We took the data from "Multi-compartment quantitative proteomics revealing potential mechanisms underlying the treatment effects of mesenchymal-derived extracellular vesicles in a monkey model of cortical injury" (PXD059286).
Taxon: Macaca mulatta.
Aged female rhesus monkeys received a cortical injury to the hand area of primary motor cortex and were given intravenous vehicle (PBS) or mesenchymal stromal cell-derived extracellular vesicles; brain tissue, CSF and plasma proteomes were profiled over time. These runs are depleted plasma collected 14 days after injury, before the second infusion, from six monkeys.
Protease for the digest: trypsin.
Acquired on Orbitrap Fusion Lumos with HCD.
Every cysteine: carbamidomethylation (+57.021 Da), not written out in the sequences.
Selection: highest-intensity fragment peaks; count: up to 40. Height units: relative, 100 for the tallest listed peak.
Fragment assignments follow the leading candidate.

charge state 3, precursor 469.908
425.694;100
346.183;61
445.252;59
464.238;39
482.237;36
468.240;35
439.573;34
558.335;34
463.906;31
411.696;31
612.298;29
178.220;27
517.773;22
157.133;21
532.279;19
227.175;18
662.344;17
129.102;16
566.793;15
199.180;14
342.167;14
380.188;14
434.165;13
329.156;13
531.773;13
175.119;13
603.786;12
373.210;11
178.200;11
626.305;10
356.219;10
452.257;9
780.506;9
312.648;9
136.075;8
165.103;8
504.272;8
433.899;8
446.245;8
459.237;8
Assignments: 175.119 y1 +R | 346.183 y3 +NG | 445.252 y4 +V | 558.335 y5 +L | 411.696 y7^2+ +PE(ca) | 532.279 y9^2+ +LK | 612.298 y10^2+ +C | 425.694 b7^2+ | 482.237 b8^2+ +L | 531.773 b9^2+ +V | 329.156 y3-NH3 | 603.786 y10-NH3^2+ | 157.133 a2 | 463.906 prec-H2O^3+ | 464.238 prec-NH3^3+
First choice: ALCLKPELVNGR and a calcium ion in place of two protons (+37.947 Da), position not fixed by the fragments
Probability: 0.45
Alternative assignments: ALCLKPEIVNGR + a calcium ion in place of two protons (+37.947 Da) (site open), 0.45
Observed mass: 1406.702 Da